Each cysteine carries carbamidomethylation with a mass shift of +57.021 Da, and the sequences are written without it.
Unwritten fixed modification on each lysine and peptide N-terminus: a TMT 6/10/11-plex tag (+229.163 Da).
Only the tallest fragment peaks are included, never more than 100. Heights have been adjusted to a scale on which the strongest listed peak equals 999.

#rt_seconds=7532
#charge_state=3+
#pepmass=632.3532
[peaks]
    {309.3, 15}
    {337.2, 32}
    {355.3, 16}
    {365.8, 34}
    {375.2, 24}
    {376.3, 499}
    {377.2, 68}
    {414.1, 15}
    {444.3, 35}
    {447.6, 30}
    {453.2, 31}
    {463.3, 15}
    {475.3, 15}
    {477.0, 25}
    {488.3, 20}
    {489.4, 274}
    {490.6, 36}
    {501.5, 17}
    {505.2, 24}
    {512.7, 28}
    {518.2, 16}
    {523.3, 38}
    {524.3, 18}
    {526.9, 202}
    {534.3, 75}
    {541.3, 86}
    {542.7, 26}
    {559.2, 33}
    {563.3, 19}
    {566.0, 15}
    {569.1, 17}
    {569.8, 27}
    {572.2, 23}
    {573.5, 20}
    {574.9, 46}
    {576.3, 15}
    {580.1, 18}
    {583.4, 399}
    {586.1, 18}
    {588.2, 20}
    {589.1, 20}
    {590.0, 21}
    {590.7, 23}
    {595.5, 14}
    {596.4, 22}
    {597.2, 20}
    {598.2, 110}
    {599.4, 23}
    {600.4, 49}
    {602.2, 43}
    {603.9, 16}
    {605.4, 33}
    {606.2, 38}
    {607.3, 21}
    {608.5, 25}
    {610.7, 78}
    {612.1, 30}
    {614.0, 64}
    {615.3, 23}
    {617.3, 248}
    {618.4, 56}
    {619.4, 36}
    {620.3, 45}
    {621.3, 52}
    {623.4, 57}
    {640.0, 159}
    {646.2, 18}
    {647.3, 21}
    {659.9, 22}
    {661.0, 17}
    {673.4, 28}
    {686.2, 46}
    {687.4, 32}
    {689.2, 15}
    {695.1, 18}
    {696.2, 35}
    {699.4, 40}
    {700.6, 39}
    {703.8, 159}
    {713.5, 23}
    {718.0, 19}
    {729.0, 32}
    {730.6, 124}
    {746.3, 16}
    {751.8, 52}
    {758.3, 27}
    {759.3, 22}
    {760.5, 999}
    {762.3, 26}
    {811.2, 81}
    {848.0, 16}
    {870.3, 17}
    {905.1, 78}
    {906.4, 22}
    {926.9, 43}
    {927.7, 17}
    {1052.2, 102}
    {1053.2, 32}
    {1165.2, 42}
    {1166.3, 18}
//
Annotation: 760.5: b11^2, 376.3: y1, 583.4: b8^2, 489.4: y2, 617.3: y3, 526.9: b7^2, 703.8: b10^2, 640.0: b9^2, 730.6: y4, 1052.2: b7, 377.2: y1 13C, 618.4: y3 13C, 490.6: y2 13C, 1053.2: b7 13C
Best hit: CENQSGFILQLK
Conf.: almost certain, 99%
PTMs: only the fixed ones
Monoisotopic mass: 1894.0388 Da
Precursor mass error: -0.6 ppm
Bond coverage: 5 of 11
Protein match: Microtubule-associated tumor suppressor 1 (MTUS1, Q9ULD2)
Location: 912-923
Organism: Homo sapiens
Neutral mass: 1894.038 Da
Order not fixed by the main ion series: C1-F7

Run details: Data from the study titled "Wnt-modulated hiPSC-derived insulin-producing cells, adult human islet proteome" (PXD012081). The sample analysed here came from Homo sapiens. The sample: run type: fraction series; material: hiPSC-derived pancreatic endocrine cells and adult pancreatic islets (mixed in TMT pool); extract: basic pH reversed-phase peptide fraction. Cleavage enzyme: trypsin. Mass spectrometer: Orbitrap Fusion. Fragmentation method: CID. Fragment tolerance: 0.5 m/z.